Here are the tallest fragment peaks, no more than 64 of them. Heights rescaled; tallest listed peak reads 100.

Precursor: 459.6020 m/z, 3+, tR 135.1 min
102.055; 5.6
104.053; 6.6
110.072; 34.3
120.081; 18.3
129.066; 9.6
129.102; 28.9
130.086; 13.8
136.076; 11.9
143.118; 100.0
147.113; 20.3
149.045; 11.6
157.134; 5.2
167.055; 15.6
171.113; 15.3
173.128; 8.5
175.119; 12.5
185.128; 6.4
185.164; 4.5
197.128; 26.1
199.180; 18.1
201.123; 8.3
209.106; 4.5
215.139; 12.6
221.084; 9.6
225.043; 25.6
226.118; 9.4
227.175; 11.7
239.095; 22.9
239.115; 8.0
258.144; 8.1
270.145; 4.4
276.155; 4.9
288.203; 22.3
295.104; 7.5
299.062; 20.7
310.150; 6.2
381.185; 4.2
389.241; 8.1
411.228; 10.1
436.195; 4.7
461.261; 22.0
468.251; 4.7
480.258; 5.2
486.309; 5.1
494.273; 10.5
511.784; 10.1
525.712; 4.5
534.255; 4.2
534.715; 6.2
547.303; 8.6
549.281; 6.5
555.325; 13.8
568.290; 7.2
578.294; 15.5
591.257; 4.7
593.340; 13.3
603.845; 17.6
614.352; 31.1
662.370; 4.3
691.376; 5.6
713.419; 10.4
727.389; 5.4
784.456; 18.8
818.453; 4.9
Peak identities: 102.055 imm(E), 110.072 imm(H), 129.102 y1-H2O, 130.086 y1-NH3, 143.118 a2, 147.113 y1, 157.134 LA-CO internal, 171.113 b2, 185.128 LA internal, 197.128 VP internal, 199.180 IL-CO internal, 226.118 PQ internal, 227.175 IL internal, 239.115 TH internal, 258.144 y2-H2O, 276.155 y2, 310.150 ATH internal, 381.185 ATHA internal, 389.241 y3, 461.261 y8(2+), 511.784 y9(2+), 547.303 y10(2+), 593.340 b6, 603.845 y11(2+), 614.352 y5, 713.419 y6, 784.456 y7
Peptide matches:
- GILATHAVPQLEK (near certain)
Mods: none
Chemical formula: C62H105N17O18
Intensity explained: 56%
Protein match: Dynein axonemal heavy chain 1 (DNAH1, Q9P2D7)
Precursor neutral mass: 1375.784 Da
Residues whose order the peaks leave open: G1-I2, P9-Q10

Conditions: The sample was taken from Homo sapiens. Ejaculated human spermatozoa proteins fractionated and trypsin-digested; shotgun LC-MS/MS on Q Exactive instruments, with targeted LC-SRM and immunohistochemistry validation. Recorded for this sample: material: ejaculated spermatozoa. Enzyme used for proteolysis: trypsin. Method used for fragmentation: HCD.